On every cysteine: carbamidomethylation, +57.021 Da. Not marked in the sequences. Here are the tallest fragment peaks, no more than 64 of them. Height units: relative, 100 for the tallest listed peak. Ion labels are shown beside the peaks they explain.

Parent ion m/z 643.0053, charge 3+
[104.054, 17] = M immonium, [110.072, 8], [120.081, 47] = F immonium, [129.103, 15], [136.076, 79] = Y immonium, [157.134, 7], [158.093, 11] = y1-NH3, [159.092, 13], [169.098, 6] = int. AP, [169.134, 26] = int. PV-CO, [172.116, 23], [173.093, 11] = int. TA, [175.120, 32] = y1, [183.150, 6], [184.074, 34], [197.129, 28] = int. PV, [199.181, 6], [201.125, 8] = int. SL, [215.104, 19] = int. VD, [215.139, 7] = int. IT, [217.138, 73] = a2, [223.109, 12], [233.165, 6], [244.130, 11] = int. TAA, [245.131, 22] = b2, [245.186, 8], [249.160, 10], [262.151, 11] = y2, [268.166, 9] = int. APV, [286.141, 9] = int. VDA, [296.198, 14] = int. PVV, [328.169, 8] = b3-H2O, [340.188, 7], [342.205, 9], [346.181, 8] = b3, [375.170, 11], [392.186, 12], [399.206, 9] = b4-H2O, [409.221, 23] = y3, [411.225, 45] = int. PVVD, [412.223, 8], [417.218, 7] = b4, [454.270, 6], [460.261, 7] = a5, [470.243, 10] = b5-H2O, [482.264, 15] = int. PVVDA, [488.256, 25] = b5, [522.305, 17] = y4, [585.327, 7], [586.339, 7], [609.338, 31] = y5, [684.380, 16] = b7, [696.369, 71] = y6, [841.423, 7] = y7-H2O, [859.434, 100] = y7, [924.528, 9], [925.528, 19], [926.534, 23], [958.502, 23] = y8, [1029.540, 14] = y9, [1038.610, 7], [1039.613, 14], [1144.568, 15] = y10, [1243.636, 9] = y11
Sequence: MITAAPVVDAVYSSLFSR 0.99
Formula: C87H139N21O26S | Calculated monoisotopic mass: 1925.9921 Da | Matched intensity: 76% | Bonds covered: 15 of 17 | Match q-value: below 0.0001 | Organism: Neurospora crassa | Measured neutral mass: 1925.994 Da | Residues whose order the peaks leave open: M1-I2, P6-V7

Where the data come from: In terms of species, the sample is from Neurospora crassa. The sample: strain: FGSC 2489; genotype: wild type; medium: Vogel's salts, pre-grown on 2% sucrose; treatment: D-xylose; dose: 2 mM; time: 2 minute. The digestion used trypsin. Acquired on Q Exactive.